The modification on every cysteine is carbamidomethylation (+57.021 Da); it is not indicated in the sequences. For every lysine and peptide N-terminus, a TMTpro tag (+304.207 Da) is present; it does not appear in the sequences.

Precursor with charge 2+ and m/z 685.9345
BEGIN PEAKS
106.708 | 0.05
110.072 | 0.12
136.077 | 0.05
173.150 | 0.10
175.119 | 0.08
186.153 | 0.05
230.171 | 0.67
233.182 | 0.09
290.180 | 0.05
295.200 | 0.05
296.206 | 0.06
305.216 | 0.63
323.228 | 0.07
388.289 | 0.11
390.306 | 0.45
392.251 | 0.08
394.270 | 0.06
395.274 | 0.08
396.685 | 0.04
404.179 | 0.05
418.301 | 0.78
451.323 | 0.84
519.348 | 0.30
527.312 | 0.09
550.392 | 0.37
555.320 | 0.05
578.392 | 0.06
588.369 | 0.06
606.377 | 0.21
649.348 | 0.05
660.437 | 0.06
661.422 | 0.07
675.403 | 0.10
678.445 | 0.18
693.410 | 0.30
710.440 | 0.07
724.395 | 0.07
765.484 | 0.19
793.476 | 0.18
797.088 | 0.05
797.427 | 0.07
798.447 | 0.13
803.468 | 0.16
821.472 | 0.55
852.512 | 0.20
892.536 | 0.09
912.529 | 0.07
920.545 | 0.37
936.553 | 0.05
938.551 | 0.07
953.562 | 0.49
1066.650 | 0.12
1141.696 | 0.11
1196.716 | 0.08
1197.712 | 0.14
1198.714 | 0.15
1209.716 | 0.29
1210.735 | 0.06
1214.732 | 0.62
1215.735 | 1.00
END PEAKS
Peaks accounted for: 451.323 (y1+ +K), 550.392 (y2+ +V), 678.445 (y3+ +Q), 765.484 (y4+ +S), 852.512 (y5+ +S), 953.562 (y6+ +T), 418.301 (b1+ +I), 519.348 (b2+ +T), 606.377 (b3+ +S), 693.410 (b4+ +S), 821.472 (b5+ +Q), 920.545 (b6+ +V), 660.437 (y3-H2O+), 661.422 (y3-NH3+), 588.369 (b3-H2O+), 675.403 (b4-H2O+), 803.468 (b5-H2O+), 390.306 (a1+), 578.392 (a3+), 793.476 (a5+), 404.179 (internal-TSSQ), 305.216 (tag ion)
Interpretation: ITSSQVK 99%
Modifications: only the fixed ones; Formula: C48[13C]14H109N11[15N]4O18; Error: +8.6 ppm; Explained intensity: 56%; Cleavages seen: 6 of 6; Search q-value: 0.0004

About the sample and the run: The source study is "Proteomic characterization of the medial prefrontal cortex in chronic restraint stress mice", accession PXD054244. Sample source (organism): Mus musculus. Sample details: material: medial prefrontal cortex. Proteins were digested with trypsin. The mass spectrometer used for acquisition was Orbitrap Fusion Lumos.